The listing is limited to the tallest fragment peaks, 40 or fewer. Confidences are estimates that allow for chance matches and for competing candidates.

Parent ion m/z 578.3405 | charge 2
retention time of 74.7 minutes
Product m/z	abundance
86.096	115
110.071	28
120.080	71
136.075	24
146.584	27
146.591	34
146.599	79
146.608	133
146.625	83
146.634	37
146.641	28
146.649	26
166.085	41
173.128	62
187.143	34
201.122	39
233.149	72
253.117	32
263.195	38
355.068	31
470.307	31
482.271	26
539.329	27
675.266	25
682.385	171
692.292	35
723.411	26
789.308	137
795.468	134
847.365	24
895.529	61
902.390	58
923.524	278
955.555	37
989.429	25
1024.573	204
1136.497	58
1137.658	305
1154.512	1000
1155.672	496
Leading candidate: SLLRPDLQTL (prob. 0.99)
Elemental formula: C51H90N14O16 | Monoisotopic mass: 1154.6659 Da | Error: +0.5 ppm | Bonds covered: 6 of 9 | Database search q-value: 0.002 | From protein: Rho guanine nucleotide exchange factor 40 (ARHGEF40, Q8TER5) | Location: 577-586 | Taxon: Homo sapiens | Precursor neutral mass: 1154.666 Da
Labelled peaks: 233.15 = y2; 955.56 = y8; 201.12 = b2; 470.31 = b4; 682.39 = b6; 795.47 = b7; 923.52 = b8; 1024.57 = b9; 173.13 = a2; 895.53 = a8; 1155.67 = p; 482.27 = internal-LRPD; 86.10 = immonium L/I

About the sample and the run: Species sampled: Homo sapiens. Recorded for this sample: run type: fraction series; strain: SK-N-MC expressing HLA-A*02:01; material: cells; health: Ewing sarcoma; treatment: untreated; extract: HLA class I peptides (bb7.2 immunoprecipitation); fraction: 5. The experiment did not involve protease digestion of the sample. Instrument of acquisition: Orbitrap Fusion.